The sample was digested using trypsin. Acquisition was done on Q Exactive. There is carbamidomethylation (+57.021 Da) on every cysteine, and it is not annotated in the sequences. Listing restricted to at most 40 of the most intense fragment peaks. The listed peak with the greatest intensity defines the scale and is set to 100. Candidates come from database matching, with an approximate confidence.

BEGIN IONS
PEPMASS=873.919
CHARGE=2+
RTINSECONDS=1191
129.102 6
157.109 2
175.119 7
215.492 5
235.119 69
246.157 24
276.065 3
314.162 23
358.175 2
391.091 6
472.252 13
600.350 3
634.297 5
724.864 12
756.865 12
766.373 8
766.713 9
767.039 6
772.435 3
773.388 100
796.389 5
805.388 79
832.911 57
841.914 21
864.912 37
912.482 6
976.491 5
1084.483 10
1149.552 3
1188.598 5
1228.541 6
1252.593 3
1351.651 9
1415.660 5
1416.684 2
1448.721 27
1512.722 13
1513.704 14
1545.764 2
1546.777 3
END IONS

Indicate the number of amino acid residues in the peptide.
Its length is 15 residues.

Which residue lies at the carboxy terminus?
Arginine [R].

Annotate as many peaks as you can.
[(175.119, "y1"), (246.157, "y2"), (472.252, "y4"), (600.350, "y5"), (772.435, "y7"), (976.491, "y9"), (1252.593, "y11"), (1415.660, "y12"), (1512.722, "y13"), (756.865, "y13^2"), (805.388, "y14^2"), (235.119, "b2"), (157.109, "y1-18"), (358.175, "y3-17"), (1188.598, "y11-64"), (1448.721, "y13-64"), (724.864, "y13-64^2"), (1545.764, "y14-64"), (773.388, "y14-64^2"), (796.389, "y14-18^2"), (314.162, "b3-18"), (841.914, "parent-64^2"), (864.912, "parent-18^2"), (1546.777, "y14-64 13C")]

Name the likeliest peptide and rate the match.
HPPYFEGM[Oxidation]ATKPEAR (prob. 0.99)

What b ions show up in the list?
b2.